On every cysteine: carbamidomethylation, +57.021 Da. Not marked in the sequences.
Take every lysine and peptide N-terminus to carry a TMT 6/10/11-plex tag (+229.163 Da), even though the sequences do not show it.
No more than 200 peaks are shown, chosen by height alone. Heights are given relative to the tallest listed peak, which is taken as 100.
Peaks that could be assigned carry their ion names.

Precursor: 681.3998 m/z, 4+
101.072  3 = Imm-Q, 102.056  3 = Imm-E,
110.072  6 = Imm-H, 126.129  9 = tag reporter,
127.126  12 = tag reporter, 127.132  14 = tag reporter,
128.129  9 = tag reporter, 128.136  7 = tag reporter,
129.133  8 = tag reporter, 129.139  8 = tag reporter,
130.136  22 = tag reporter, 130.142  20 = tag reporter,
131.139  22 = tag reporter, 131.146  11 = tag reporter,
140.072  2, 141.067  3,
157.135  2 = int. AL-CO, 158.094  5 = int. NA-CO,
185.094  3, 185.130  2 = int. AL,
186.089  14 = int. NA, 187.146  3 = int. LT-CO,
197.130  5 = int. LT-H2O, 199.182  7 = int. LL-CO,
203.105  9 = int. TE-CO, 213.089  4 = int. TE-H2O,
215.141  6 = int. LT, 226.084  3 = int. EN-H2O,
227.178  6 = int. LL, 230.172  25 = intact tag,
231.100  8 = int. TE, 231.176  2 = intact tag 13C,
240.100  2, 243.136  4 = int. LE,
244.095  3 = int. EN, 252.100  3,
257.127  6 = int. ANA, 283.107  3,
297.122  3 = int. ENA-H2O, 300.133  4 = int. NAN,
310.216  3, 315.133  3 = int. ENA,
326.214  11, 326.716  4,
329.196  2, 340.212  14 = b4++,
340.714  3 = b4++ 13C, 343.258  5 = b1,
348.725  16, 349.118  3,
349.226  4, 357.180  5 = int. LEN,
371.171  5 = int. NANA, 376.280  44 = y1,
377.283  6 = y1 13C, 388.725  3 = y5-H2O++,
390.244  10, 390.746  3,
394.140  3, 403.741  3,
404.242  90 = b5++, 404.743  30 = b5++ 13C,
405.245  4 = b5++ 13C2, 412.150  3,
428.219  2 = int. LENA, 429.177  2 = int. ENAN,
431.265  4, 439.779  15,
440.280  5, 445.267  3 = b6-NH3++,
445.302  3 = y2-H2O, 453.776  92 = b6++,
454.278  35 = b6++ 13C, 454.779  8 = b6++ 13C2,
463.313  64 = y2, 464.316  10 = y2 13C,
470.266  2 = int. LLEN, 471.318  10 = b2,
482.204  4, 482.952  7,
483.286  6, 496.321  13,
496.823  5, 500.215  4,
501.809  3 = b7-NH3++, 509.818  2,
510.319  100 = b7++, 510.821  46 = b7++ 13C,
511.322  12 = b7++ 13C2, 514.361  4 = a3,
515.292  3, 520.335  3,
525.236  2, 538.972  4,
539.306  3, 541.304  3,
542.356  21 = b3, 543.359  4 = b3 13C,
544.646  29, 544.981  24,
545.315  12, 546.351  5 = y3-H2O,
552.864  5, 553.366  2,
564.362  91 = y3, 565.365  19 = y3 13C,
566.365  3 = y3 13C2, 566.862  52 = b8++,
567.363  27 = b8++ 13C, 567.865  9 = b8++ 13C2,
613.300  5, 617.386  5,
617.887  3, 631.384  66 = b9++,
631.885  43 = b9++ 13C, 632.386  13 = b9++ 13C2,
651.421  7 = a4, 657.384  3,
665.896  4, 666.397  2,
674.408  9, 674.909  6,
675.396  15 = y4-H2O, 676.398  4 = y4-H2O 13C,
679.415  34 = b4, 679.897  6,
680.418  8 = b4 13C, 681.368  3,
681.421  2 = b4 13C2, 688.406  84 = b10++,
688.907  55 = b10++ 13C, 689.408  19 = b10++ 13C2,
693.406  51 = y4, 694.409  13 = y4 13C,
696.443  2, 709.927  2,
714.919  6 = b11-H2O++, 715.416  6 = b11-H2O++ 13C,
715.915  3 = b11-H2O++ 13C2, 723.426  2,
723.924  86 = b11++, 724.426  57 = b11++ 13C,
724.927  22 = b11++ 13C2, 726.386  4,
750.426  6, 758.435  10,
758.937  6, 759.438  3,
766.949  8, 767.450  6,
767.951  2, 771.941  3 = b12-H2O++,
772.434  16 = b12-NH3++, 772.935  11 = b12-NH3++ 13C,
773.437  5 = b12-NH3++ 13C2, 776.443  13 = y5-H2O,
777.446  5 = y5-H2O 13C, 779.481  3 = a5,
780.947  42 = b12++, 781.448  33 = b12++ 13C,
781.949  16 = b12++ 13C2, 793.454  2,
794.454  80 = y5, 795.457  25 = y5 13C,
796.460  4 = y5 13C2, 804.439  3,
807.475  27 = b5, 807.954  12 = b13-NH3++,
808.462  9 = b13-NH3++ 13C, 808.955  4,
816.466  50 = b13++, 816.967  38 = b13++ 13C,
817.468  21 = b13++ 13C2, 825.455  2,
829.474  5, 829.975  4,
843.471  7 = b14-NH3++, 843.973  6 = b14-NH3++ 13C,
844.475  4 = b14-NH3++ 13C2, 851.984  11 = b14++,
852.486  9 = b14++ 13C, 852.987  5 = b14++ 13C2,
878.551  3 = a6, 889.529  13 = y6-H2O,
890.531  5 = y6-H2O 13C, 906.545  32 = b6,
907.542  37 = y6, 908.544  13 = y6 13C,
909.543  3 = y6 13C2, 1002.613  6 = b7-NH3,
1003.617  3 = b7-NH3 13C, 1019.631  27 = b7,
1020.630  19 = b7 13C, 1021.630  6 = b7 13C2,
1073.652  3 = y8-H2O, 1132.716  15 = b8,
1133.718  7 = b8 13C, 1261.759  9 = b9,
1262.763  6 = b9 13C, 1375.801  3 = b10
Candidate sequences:
1) LQAHQVLLENANAALLTETSK | 0.99
Calculated mass: 2721.5431 Da; Precursor error: +9.9 ppm; Intensity explained: 87%; Bond coverage: 20 of 20; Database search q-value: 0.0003; Source protein: Ferredoxin (Dhaf_2795, B8FXA0); Order not fixed by the main ion series: none

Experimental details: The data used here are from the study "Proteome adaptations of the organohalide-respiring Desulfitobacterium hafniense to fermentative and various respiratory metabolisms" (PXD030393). The sample is from Desulfitobacterium hafniense DCB-2. Sample details: strain: DCB-2; material: cells; extract: OFF-Gel peptide fraction; fraction: 05. The proteins were cleaved with trypsin. Mass spectrometer Orbitrap Fusion Lumos, fragmentation HCD.